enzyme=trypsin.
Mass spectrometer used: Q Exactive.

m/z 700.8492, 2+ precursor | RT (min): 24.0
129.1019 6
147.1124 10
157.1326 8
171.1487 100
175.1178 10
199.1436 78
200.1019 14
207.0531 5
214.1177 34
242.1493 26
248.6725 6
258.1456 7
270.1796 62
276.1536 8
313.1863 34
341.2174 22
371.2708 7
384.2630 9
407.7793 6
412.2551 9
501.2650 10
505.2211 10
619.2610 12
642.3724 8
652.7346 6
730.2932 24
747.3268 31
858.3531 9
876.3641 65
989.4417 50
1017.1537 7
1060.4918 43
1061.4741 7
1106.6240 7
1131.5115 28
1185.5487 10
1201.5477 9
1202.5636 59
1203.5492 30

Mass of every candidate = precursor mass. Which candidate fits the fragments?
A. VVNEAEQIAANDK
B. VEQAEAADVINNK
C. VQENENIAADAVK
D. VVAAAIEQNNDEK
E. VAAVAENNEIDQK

Option D.

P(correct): 0.90
Labelled peaks: 129.1019 is y1-H2O, 147.1124 is y1, 171.1487 is a2, 199.1436 is b2, 214.1177 is internal AAA, 242.1493 is internal VAA, 258.1456 is y2-H2O, 270.1796 is b3, 276.1536 is y2, 313.1863 is internal VAAA, 341.2174 is b4, 412.2551 is b5, 505.2211 is y4, 619.2610 is y5, 730.2932 is y6-NH3, 747.3268 is y6, 858.3531 is y7-H2O, 876.3641 is y7, 989.4417 is y8, 1060.4918 is y9, 1131.5115 is y10, 1185.5487 is y11-NH3, 1202.5636 is y11